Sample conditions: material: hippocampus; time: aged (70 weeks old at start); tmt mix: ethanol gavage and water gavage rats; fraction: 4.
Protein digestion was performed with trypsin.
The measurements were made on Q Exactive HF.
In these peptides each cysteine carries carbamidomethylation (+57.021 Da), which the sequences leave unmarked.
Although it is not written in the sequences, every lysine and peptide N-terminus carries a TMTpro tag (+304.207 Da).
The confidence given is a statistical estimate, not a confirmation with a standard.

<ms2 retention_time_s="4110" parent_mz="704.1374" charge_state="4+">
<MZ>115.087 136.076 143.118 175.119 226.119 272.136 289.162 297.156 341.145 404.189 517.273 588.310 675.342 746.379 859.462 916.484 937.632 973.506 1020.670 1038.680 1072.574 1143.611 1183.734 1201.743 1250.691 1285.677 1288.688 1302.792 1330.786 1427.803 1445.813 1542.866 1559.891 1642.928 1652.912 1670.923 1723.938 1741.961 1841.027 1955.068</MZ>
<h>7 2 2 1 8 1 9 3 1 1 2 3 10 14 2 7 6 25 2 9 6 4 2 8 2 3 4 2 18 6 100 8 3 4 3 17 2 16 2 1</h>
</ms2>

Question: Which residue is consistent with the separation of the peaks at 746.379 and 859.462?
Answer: The step is 113.083; leucine or isoleucine (L/I) has residue mass 113.084 and matches it.

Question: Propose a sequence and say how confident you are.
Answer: KTVTYEDPQAVGGLASALDNR
Estimated confidence: 0.99

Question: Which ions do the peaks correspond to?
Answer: 136.08 [Y immonium]; 175.12 [y1]; 226.12 [internal-PQ]; 272.14 [y2-NH3]; 289.16 [y2]; 297.16 [internal-PQA]; 341.15 [internal-DPQ]; 404.19 [y3]; 517.27 [y4]; 588.31 [y5]; 675.34 [y6]; 746.38 [y7]; 859.46 [y8]; 916.48 [y9]; 937.63 [b3]; 973.51 [y10]; 1020.67 [b4-H2O]; 1038.68 [b4]; 1072.57 [y11]; 1143.61 [y12]; 1183.73 [b5-H2O]; 1201.74 [b5]; 1302.79 [a6]; 1330.79 [b6]; 1427.80 [b7-H2O]; 1445.81 [b7]; 1542.87 [b8]; 1642.93 [a9]; 1652.91 [b9-H2O]; 1670.92 [b9]; 1723.94 [b10-H2O]; 1741.96 [b10]; 1841.03 [b11]; 1955.07 [b13]